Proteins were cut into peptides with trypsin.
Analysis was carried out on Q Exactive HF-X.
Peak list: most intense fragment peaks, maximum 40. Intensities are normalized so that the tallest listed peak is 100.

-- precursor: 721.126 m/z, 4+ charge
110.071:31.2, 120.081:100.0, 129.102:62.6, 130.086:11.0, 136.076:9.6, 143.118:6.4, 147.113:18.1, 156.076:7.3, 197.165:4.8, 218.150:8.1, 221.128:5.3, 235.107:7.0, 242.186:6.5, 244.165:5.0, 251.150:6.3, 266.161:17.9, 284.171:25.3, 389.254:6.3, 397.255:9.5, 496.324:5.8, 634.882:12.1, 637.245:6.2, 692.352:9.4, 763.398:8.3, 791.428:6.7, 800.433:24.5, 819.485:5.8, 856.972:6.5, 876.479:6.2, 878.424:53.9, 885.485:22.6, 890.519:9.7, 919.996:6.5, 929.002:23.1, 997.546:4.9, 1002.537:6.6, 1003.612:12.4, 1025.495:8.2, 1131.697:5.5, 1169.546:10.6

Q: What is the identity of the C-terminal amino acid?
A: K (lysine).

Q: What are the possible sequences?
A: KIFTSDADFSGITDDHKLAVSHVIHK
Reliability: 99%

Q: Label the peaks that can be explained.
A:
imm(H)	110.071
imm(F)	120.081
y1-H2O	129.102
y1-NH3	130.086
y1	147.113
FS internal	235.107
b2	242.186
IH internal	251.150
y2-H2O	266.161
y2	284.171
b3	389.254
y3	397.255
y4	496.324
y11++	634.882
b7	763.398
y14-H2O++	791.428
y14++	800.433
y7	819.485
y15++	856.972
y16-H2O++	876.479
b8	878.424
y16++	885.485
y8	890.519
y17-H2O++	919.996
y17++	929.002
y18++	1002.537
y9	1003.612
b9	1025.495
y10	1131.697
b11	1169.546

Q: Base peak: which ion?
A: The ion imm(F) accounts for m/z 120.081: the immonium ion of phenylalanine.

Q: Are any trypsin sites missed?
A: No cut occurred after K1 and K17, so the count is 2.